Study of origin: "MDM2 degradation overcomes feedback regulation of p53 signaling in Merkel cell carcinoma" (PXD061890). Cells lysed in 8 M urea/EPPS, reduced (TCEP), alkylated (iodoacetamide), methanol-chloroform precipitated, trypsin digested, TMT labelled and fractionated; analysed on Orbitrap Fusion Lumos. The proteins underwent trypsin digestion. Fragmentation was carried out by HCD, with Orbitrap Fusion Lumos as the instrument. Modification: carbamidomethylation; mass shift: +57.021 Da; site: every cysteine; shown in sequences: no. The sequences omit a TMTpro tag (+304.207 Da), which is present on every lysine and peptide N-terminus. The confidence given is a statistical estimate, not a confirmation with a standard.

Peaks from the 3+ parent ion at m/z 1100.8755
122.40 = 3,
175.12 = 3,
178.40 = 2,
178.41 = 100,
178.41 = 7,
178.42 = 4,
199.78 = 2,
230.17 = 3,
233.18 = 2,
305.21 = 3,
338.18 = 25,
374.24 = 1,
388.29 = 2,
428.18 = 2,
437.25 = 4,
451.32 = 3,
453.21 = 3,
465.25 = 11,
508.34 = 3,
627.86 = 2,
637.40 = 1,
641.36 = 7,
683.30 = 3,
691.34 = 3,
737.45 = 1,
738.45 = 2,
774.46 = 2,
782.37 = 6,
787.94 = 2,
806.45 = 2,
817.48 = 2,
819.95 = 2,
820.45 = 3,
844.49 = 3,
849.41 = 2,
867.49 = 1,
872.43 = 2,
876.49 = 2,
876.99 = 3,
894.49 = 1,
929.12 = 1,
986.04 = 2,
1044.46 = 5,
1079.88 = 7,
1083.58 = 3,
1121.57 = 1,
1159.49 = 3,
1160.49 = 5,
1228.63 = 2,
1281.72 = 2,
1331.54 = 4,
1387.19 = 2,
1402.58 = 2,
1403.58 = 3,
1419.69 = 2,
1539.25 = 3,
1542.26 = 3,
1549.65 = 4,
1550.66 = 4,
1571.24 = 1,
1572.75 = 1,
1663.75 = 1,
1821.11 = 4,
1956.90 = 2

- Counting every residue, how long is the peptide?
  23 residues in total.

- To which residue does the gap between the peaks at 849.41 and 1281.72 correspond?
  The gap comes to 432.31. The residue that fits is lysine (K) with a TMTpro tag, residue mass 432.30.

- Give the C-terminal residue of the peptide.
  Arginine, R.

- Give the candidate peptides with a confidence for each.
  CPEGTKPM[+15.9949]LIFAGDDFDVTEDYR (confidence 99%)

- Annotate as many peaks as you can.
  175.12 → y1+
305.21 → intact tag
338.18 → y2+
437.25 → a1+
453.21 → y3+
465.25 → b1+
641.36 → b6++
683.30 → y5+
691.34 → b3+
782.37 → y6+
817.48 → internal PEGTK
819.95 → b9++
820.45 → b9++ M+1
849.41 → b5+
876.49 → b10++
876.99 → b10++ M+1
1044.46 → y8+
1159.49 → y9+
1281.72 → b6+
1331.54 → y11+
1402.58 → y12+
1403.58 → y12+ M+1
1549.65 → y13+
1550.66 → y13+ M+1

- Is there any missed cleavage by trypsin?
  There are none.